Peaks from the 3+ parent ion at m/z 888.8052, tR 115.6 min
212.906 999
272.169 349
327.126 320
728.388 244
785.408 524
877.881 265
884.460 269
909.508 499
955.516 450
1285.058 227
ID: QNTLEVYPPFLFFLAVGGVYHPR, 60% / something else, 40%
Neutral mass: 2663.394 Da
Fragment assignments:
272.169	y2+
327.126	b3-NH3+
728.388	y6+
785.408	y7+
955.516	y9+

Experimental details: The sample under study is from Homo sapiens. Recorded for this sample: strain: SGBS; material: differentiating adipocytes (cells); treatment: adipogenic differentiation; extract: acetyl-lysine immunoaffinity enriched peptides. The proteins underwent trypsin digestion. The instrument used was Q Exactive HF.